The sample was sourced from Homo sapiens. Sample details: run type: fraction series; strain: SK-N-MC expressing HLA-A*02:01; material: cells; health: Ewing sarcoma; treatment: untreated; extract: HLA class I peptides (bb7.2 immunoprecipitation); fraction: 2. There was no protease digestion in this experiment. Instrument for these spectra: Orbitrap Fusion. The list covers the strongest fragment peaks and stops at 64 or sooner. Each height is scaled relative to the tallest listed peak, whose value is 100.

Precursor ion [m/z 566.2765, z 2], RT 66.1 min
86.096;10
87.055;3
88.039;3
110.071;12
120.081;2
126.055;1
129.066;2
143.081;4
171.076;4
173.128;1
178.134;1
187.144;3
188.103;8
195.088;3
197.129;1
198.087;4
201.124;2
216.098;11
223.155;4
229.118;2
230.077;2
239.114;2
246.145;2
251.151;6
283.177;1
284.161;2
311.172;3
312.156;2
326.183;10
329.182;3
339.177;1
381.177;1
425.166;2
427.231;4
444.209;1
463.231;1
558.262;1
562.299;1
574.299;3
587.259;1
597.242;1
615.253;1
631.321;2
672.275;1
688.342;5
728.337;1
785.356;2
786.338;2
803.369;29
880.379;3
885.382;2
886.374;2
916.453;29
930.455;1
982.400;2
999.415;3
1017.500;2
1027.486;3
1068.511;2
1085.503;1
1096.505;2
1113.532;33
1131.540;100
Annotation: [(86.096, "imm(L/I)"), (87.055, "a1"), (88.039, "imm(D)"), (110.071, "imm(H)"), (120.081, "imm(F)"), (188.103, "a2"), (195.088, "internal HG"), (198.087, "b2-H2O"), (201.124, "internal ID-CO"), (216.098, "b2"), (229.118, "internal ID"), (230.077, "internal DN"), (239.114, "internal TH"), (311.172, "b3-H2O"), (312.156, "b3-NH3"), (326.183, "y3"), (329.182, "b3"), (427.231, "y4"), (444.209, "b4"), (574.299, "y5"), (688.342, "y6"), (785.356, "y7-H2O"), (786.338, "y7-NH3"), (803.369, "y7"), (916.453, "y8"), (1017.500, "y9"), (1131.540, "precursor")]
Assignment: NTIDNFTHGL, 99%
Modifications: none; Formula: C49H74N14O17; Monoisotopic mass: 1130.5356 Da; Precursor error: +2.5 ppm; Share of listed intensity explained: 71%; From protein: Zinc transporter ZIP13 (SLC39A13, Q96H72); Protein's organism: Homo sapiens; Measured neutral mass: 1130.538 Da; Order not shown by the fragments: H8-L10